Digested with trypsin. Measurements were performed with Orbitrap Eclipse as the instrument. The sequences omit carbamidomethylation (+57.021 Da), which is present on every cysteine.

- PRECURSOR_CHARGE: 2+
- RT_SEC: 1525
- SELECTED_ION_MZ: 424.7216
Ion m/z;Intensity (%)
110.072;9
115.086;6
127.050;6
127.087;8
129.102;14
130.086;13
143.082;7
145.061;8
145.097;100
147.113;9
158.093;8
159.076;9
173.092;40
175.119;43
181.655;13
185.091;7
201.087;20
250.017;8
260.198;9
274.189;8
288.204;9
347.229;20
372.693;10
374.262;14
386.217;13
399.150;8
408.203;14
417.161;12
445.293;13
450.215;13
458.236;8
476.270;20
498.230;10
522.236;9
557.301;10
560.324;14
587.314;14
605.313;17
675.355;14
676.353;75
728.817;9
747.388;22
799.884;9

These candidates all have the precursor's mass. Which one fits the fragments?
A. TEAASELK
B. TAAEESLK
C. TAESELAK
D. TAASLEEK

Answer: B, TAAEESLK. Matched fragment ions of the b and y series: 4 for A, 8 for B, 4 for C and 5 for D.

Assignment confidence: 0.99
Peak assignments: 115.09 -> internal AA-CO; 129.10 -> y1-H2O; 130.09 -> y1-NH3; 143.08 -> internal AA; 145.10 -> a2; 147.11 -> y1; 173.09 -> b2; 201.09 -> internal AE; 260.20 -> y2; 347.23 -> y3; 417.16 -> internal AEES; 476.27 -> y4; 605.31 -> y5; 676.35 -> y6; 747.39 -> y7